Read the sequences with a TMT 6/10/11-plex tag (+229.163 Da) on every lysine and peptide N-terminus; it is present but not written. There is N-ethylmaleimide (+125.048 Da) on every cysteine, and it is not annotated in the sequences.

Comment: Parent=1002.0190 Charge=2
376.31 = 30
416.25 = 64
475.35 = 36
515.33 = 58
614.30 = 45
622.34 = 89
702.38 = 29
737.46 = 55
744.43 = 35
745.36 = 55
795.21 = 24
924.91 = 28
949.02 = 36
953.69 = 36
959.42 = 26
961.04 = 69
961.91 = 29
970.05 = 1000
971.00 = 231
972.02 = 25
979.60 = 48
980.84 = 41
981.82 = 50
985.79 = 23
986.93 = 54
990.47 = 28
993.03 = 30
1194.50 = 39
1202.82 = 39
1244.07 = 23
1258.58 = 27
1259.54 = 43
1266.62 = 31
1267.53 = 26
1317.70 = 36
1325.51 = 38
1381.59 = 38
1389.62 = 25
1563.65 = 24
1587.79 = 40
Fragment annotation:
- 376.31: y1
- 475.35: y2
- 622.34: y3
- 737.46: y4
- 1258.58: y9
- 1389.62: y10
- 1587.79: y12
- 416.25: b2
- 515.33: b3
- 614.30: b4
- 745.36: b5
- 979.60: b7
- 1266.62: b10
- 1381.59: b11
- 993.03: p-H2O(2+)
- 1267.53: b10 iso1
Top hit: ADVVMSM[+15.9949]ATDDFVK (confidence 0.98)
Calculated monoisotopic mass: 2002.0157 Da
Mass error: +3.9 ppm
Intensity explained: 26%
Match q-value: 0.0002
Measured neutral mass: 2002.023 Da

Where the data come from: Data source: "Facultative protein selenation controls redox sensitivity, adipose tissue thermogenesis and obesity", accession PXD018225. organism=Mus musculus. Digest: trypsin. The mass spectrometer used was LTQ Orbitrap Velos, with CID as the fragmentation method. Low-resolution MS/MS; allow 0.5 m/z on fragment masses.